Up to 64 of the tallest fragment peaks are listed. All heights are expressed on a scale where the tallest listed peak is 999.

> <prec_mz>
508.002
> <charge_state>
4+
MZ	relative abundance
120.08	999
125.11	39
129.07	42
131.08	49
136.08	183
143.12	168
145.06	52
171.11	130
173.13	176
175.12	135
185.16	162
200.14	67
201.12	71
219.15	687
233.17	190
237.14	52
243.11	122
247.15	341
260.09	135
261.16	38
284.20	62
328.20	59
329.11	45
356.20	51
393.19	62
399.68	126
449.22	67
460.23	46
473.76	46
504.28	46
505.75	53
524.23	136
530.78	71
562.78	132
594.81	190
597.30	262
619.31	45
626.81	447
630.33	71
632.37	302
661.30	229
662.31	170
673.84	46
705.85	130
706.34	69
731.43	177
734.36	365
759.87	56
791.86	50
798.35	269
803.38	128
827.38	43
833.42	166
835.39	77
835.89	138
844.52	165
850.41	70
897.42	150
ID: VFLSGDSAGANIVHHMAM[+15.9949]R, very likely / VFLSGDSAGANIVHHM[+15.9949]AMR, long shot
Localization is not certain.
PTMs: oxidation on M18
Monoisotopic mass: 2027.9670 Da
Share of listed intensity explained: 80%
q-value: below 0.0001
Order not shown by the fragments: V1-F2, G9-A10, A17-M18
Ion assignments under the best match: 120.08 [Imm-F] | 129.07 [int. AG] | 145.06 [int. SG] | 173.13 [int. LS-CO] | 175.12 [y1] | 201.12 [int. LS] | 219.15 [a2] | 233.17 [int. FL-CO] | 237.14 [int. VH] | 243.11 [int. GAN] | 247.15 [b2] | 260.09 [int. SGD] | 261.16 [int. FL] | 356.20 [int. GANI] | 393.19 [y3] | 399.68 [y6++] | 449.22 [y7++] | 460.23 [y4-CH4SO] | 473.76 [y8-CH4SO++] | 504.28 [b5] | 505.75 [y8++] | 524.23 [y4] | 530.78 [y9-CH4SO++] | 562.78 [y9++] | 594.81 [y11-CH4SO++] | 597.30 [y5-CH4SO] | 619.31 [b6] | 626.81 [y11++] | 630.33 [y12-CH4SO++] | 661.30 [y5] | 662.31 [y12++] | 673.84 [y13-CH4SO++] | 705.85 [y13++] | 706.34 [b7] | 734.36 [y6-CH4SO] | 759.87 [y15-CH4SO++] | 791.86 [y15++] | 798.35 [y6] | 803.38 [y16-CH4SO++] | 833.42 [y7-CH4SO] | 835.39 [y16++] | 835.89 [y16++ iso1] | 897.42 [y7]

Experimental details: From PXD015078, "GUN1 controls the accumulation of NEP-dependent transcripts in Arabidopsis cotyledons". The sample was taken from Arabidopsis thaliana. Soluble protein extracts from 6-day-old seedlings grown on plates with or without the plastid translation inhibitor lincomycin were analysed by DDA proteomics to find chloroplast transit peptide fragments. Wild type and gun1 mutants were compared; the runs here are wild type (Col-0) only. Sample details: strain: Col-0; genotype: wild type; material: seedlings (cotyledons); treatment: lincomycin; time: 6 days after sowing; extract: soluble protein fraction. Digestion was done with trypsin. Data acquired on Q Exactive.